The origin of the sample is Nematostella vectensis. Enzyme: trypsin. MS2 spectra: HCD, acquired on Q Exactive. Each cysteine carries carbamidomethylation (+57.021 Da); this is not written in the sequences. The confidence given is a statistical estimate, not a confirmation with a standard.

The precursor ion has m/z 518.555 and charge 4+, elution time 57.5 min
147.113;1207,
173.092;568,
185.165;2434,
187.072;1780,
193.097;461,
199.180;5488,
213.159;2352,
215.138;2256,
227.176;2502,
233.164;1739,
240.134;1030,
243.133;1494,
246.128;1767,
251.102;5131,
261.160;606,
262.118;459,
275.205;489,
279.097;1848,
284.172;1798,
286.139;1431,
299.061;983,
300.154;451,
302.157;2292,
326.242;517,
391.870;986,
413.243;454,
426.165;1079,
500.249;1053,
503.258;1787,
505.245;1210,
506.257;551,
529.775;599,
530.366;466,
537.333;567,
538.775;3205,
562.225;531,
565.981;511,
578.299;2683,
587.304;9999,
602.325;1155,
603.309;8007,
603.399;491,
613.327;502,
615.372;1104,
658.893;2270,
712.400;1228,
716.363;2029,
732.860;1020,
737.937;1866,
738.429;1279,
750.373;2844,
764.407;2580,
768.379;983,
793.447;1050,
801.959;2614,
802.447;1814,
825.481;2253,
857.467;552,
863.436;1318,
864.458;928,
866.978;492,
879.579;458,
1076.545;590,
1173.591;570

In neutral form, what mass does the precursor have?
The calculation (m/z − 1.00728) × 4 returns 2070.191 Da.

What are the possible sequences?
ILLEGAGTSGVGHHIVLAAKK [near certain, 99%]

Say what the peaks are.
y1: 147.113
y2: 275.205
y5: 530.366
y8: 879.579
y10^2: 537.333
y12^2: 615.372
y13^2: 658.893
y15^2: 737.937
y17^2: 801.959
b2: 227.176
y17-NH3^2: 793.447
y18-H2O^2: 857.467
a2: 199.180

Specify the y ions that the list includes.
y1, y2, y5, y8, y10, y12, y13, y15 and y17.

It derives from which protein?
UspA domain-containing protein (NEMVEDRAFT_v1g242153, A7S1A8), residues 91 to 111.